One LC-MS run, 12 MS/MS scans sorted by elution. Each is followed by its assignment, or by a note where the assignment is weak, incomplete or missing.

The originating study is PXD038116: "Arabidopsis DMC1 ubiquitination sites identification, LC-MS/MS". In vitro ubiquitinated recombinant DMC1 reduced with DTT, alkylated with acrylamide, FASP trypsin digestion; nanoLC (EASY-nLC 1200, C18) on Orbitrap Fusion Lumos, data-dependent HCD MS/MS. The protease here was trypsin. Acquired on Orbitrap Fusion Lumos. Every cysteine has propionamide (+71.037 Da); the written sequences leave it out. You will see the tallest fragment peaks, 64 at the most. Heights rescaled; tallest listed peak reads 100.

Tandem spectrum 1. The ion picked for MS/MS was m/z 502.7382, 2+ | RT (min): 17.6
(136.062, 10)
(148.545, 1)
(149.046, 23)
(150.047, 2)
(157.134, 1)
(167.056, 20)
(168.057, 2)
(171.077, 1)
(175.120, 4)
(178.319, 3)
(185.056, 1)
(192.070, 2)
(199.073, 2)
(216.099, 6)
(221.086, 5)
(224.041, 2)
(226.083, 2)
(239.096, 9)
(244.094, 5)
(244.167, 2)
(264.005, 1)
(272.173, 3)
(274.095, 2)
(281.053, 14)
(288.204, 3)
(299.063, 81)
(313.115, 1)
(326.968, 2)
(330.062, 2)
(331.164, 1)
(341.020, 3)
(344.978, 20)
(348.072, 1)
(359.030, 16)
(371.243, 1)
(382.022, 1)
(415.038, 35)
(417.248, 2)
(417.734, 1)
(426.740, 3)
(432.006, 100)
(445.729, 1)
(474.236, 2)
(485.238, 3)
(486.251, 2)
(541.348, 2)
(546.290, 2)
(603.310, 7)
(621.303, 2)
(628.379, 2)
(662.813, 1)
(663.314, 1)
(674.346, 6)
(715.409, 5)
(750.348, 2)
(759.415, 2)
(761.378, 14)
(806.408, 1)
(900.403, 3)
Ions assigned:
175.120 y1
288.204 y2
417.248 y3
546.290 y4
603.310 y5
674.346 y6
761.378 y7
244.094 b2
226.083 b2-H2O
313.115 b3-H2O
216.099 a2
Candidates:
  NESAGEQ[Deamidated]LR (prob. 90%)

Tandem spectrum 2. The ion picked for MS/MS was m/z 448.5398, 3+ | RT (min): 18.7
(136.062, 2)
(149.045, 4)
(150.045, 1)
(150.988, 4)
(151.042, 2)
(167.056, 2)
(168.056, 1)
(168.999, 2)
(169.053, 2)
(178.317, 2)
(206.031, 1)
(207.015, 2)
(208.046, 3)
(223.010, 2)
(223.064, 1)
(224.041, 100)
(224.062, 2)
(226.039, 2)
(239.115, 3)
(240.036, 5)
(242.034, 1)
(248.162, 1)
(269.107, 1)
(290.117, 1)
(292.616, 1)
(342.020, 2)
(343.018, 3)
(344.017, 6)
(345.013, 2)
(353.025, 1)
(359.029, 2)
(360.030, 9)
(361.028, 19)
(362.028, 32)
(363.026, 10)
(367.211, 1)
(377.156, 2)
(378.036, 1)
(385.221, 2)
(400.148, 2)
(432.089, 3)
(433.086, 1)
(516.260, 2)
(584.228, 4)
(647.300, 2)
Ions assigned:
248.162 y2
385.221 y3
516.260 y4
647.300 y5
239.115 b2
584.228 b5
292.616 b5++
367.211 y3-H2O
Candidates:
  HTCNGLMMHTK (prob. 90%)

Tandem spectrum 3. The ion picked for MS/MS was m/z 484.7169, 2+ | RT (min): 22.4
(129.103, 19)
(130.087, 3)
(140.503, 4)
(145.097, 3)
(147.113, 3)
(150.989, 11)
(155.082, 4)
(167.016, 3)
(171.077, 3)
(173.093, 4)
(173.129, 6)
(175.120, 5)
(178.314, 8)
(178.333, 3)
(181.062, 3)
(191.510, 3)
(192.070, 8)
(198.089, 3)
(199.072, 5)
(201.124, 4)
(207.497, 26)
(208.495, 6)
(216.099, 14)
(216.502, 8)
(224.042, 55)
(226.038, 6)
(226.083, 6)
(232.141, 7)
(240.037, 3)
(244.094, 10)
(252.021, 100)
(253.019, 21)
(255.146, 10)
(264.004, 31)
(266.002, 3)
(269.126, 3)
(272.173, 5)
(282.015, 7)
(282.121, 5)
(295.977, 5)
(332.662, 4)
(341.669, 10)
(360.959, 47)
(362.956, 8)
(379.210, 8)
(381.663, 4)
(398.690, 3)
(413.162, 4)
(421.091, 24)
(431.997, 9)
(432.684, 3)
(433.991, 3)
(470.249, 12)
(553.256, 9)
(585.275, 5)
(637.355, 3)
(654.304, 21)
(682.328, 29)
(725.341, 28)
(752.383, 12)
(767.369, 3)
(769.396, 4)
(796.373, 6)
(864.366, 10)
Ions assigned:
175.120 y1
232.141 y2
379.210 y3
553.256 y4
654.304 y5
725.341 y6
244.094 b2
226.083 b2-H2O
216.099 a2
Candidates:
  NEATCFGR (prob. 99%)

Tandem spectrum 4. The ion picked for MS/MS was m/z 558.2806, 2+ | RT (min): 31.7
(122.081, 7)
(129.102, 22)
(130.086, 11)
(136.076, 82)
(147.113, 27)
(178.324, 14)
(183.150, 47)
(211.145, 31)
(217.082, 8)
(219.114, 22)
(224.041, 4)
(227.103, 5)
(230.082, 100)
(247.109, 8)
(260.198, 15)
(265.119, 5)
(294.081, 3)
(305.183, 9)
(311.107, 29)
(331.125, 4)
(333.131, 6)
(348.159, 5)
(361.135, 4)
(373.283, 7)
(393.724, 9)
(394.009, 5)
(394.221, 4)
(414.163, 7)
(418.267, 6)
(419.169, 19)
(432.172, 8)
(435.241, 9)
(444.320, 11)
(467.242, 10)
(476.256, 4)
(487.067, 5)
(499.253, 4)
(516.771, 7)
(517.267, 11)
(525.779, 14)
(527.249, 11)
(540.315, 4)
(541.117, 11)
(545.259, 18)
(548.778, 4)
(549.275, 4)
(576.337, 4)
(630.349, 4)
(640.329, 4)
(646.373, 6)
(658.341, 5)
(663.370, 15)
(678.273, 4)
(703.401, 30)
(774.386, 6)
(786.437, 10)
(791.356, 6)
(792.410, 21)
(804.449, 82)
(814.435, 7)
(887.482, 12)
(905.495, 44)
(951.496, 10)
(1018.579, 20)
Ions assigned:
147.113 y1
260.198 y2
703.401 y6
804.449 y7
311.107 b2
129.102 y1-H2O
130.086 y1-NH3
786.437 y7-H2O
393.724 y7-H2O++
887.482 y8-CH4SO
467.242 y8-H2O++
247.109 b2-CH4SO
348.159 b3-CH4SO
791.356 b7-CH4SO
525.779 precursor-CH4SO++
548.778 precursor-H2O++
136.076 imm Y
549.275 precursor-H2O++ M+1
Candidates:
  YM[Oxidation]TSINELK picked at isotope +1 (prob. 99%)

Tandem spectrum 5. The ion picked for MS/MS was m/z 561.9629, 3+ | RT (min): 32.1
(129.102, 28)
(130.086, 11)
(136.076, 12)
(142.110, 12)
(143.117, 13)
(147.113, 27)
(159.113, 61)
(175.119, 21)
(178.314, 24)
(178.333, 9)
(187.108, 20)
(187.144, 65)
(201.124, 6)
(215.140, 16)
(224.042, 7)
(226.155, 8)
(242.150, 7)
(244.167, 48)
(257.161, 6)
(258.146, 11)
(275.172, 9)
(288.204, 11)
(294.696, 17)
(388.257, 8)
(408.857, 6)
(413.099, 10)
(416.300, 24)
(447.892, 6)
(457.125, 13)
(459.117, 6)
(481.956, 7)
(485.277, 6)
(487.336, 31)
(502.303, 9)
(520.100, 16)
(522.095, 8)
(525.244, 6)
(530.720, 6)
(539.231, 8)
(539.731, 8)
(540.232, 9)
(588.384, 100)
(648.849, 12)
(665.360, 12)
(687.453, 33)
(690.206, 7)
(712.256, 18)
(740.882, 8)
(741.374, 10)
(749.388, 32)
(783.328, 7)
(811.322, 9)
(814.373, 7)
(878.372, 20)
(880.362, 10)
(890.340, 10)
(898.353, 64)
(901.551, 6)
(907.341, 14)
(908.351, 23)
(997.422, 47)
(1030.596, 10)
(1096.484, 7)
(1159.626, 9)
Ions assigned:
175.119 y1
416.300 y3
487.336 y4
588.384 y5
294.696 y5++
687.453 y6
901.551 y8
1030.596 y9
1159.626 y10
648.849 y11++
749.388 y13++
187.108 b2
525.244 b5
783.328 b7
898.353 b8
997.422 b9
1096.484 b10
740.882 y13-NH3++
540.232 b10-NH3++
159.113 a2
201.124 int VT
Candidates:
  SVSNHEEDVVTALKR (prob. 99%)

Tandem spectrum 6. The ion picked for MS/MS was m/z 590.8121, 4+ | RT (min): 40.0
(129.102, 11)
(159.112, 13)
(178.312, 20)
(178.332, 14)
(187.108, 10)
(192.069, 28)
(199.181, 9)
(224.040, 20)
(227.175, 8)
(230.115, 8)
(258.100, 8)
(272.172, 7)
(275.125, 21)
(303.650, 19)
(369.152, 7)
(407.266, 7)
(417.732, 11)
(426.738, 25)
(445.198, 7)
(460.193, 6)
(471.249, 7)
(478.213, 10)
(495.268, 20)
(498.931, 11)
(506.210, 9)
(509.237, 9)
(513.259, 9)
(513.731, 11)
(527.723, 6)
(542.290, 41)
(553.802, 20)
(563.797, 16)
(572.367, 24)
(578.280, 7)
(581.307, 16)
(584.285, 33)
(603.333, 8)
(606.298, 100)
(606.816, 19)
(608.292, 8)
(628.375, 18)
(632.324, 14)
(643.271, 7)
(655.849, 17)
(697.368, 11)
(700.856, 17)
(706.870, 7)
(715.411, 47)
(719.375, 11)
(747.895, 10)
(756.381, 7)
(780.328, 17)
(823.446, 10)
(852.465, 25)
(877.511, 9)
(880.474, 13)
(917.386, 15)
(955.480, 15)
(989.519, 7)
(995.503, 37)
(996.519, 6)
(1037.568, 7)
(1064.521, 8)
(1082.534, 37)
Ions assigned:
509.237 y4
606.298 y5
303.650 y5++
719.375 y6
823.446 b8
1037.568 b10
655.849 b12++
471.249 b13+++
129.102 y1-H2O
542.290 y5-CH4SO
697.368 b13-H2O++
747.895 b14-H2O++
Candidates:
  SGKTQLAHTLCVTTQLPTNM[Oxidation]K picked at isotope +1 (prob. 85%)

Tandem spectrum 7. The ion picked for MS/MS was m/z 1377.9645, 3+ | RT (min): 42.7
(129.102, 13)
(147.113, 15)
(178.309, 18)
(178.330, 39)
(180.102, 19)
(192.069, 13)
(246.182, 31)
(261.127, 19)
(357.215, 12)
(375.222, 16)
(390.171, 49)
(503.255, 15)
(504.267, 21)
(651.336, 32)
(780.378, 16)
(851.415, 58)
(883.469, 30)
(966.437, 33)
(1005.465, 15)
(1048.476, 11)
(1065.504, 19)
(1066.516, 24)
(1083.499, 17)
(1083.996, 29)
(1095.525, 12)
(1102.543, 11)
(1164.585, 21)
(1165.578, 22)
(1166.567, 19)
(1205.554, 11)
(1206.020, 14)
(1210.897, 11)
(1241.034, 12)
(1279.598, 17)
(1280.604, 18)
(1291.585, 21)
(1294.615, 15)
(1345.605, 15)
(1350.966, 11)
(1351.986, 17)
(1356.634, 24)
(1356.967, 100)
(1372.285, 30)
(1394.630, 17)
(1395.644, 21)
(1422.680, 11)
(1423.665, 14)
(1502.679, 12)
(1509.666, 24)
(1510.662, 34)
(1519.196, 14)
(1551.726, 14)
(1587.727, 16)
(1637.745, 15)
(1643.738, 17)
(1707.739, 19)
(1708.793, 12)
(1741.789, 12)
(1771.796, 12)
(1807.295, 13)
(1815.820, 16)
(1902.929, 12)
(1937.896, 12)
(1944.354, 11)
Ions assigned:
147.113 y1
246.182 y2
375.222 y3
504.267 y4
651.336 y5
780.378 y6
851.415 y7
966.437 y8
1065.504 y9
1164.585 y10
1279.598 y11
1394.630 y12
1509.666 y13
1637.745 y14
1708.793 y15
1083.499 y20++
1519.196 y29++
1587.727 y30++
261.127 b2
390.171 b3
503.255 b4
1095.525 b9
1166.567 b10
1294.615 b11
1422.680 b12
1551.726 b13
129.102 y1-H2O
357.215 y3-H2O
1048.476 y9-NH3
1510.662 y29-NH3++
1356.634 precursor-CH4SO+++
1372.285 precursor-NH3+++
1066.516 y9 M+1
1083.996 y20++ M+1
1280.604 y11 M+1
1356.967 precursor-CH4SO+++ M+1
1395.644 y12 M+1
Candidates:
  LM[Oxidation]EIAQQQHAQQQ[Deamidated]TAGADASANNAKDDDVVDAEFEEVK (prob. 30%)
  LM[Oxidation]EIAQQQHAQQQTAGADASANN[Deamidated]AKDDDVVDAEFEEVK (prob. 30%)
  LM[Oxidation]EIAQQQHAQQQTAGADASAN[Deamidated]NAKDDDVVDAEFEEVK (prob. 20%)
  LM[Oxidation]EIAQQQHAQQ[Deamidated]QTAGADASANNAKDDDVVDAEFEEVK (prob. 15%)
The site of the modification is ambiguous.

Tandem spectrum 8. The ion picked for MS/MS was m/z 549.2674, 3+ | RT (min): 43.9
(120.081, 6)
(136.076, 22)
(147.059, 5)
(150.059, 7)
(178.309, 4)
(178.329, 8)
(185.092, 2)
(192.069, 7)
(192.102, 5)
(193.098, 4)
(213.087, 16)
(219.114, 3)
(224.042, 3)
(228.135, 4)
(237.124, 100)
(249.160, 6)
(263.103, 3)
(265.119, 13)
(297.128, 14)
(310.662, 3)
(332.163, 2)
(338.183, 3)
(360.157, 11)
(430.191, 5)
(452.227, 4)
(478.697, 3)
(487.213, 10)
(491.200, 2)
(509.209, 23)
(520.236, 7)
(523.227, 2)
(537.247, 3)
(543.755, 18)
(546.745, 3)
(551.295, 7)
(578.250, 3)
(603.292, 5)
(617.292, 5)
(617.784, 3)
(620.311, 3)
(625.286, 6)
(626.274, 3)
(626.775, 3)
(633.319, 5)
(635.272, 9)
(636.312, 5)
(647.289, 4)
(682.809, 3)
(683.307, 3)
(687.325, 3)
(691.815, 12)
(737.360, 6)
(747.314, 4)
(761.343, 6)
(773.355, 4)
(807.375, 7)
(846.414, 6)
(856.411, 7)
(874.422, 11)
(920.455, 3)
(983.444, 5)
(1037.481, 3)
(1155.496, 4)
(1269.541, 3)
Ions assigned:
520.236 y4
633.319 y5
807.375 y6
920.455 y7
452.227 b5
551.295 b6
Candidates:
  HGSGIVCLCITEDR picked at isotope +1 (prob. 80%)

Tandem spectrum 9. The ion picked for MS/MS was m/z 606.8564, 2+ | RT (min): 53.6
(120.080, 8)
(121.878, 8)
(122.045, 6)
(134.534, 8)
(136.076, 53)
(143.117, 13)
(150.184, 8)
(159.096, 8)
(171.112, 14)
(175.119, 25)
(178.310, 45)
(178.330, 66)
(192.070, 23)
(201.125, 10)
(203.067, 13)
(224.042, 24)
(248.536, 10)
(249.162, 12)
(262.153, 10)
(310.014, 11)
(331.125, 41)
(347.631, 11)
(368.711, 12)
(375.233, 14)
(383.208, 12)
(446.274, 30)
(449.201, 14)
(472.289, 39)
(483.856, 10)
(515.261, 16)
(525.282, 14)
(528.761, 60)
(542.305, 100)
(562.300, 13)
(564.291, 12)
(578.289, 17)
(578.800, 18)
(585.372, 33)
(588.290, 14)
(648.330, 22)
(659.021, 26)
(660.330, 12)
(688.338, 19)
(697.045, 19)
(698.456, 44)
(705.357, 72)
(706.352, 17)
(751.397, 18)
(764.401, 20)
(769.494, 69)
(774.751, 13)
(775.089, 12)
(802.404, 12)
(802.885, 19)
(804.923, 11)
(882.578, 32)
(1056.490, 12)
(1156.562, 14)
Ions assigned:
175.119 y1
375.233 y3
472.289 y4
585.372 y5
698.456 y6
769.494 y7
882.578 y8
203.067 b2
331.125 b3
Candidates:
  SDQLALLPVTR (prob. 90%)

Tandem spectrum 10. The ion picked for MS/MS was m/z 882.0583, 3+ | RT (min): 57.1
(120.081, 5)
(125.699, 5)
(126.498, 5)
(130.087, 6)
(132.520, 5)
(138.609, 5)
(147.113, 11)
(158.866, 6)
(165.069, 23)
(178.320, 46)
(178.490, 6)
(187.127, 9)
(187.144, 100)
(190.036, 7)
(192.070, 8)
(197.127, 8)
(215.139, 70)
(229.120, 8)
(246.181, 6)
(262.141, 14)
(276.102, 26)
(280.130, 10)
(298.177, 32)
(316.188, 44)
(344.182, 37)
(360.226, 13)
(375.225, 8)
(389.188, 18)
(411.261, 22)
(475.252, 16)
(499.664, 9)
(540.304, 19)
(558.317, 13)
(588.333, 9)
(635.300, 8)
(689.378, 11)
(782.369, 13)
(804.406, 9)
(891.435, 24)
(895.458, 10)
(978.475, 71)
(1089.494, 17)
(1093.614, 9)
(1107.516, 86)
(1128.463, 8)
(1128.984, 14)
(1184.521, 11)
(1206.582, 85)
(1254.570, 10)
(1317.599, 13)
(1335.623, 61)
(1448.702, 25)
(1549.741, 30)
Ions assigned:
147.113 y1
262.141 y2
375.225 y3
635.300 y5
782.369 y6
895.458 y7
1254.570 y10
1184.521 y19++
276.102 b2
389.188 b3
130.087 y1-NH3
120.081 imm F
Candidates:
  M[Oxidation]QLVEREENDEDEDLFEMIDK picked at isotope +1 (prob. 90%)

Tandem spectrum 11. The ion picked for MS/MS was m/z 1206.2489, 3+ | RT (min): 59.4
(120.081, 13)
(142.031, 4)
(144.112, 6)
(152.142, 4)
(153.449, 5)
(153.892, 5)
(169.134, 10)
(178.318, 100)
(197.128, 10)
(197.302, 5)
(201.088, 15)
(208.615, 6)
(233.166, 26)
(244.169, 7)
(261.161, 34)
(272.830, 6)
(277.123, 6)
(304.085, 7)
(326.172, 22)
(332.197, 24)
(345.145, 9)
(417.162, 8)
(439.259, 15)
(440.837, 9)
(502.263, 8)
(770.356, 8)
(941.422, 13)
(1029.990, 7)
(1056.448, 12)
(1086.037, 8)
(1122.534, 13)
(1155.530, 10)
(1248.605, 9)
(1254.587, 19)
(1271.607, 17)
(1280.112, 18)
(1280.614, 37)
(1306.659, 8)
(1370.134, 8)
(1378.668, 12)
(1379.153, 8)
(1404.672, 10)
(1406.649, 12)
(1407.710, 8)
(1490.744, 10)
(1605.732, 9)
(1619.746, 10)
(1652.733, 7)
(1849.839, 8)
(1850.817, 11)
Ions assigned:
502.263 y5
770.356 y7
941.422 y9
1056.448 y10
1155.530 y11
1254.587 y12
1490.744 y14
1605.732 y15
1849.839 y17
1280.112 y24++
261.161 b2
332.197 b3
1271.607 y24-NH3++
233.166 a2
326.172 int PVE
417.162 int AETD
439.259 int PVEI
120.081 imm F
1280.614 y24++ M+1
Candidates:
  FLAETDQGPVPVEITAVEDDHVVVDGNHMLAGQN (prob. 90%)

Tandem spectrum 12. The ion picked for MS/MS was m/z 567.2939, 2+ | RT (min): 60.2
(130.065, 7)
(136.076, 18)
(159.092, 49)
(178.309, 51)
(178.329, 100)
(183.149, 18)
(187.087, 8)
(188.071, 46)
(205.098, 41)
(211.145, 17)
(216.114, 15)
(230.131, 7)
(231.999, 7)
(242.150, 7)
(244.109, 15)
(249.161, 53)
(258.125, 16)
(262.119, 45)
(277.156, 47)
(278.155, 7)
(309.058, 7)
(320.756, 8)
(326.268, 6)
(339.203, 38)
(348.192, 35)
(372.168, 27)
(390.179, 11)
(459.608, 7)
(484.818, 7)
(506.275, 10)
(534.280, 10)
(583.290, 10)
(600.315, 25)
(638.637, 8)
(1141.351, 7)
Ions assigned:
205.098 y1
262.119 y2
390.179 y3
600.315 y5
277.156 b2
348.192 b3
187.087 y1-H2O
244.109 y2-H2O
372.168 y3-H2O
583.290 y5-NH3
249.161 a2
183.149 int PL-CO
211.145 int PL
230.131 int AW-CO
242.150 int LQ
258.125 int AW
339.203 int PLQ
136.076 imm Y
159.092 imm W
Candidates:
  YIAWPLQGW (prob. 99%)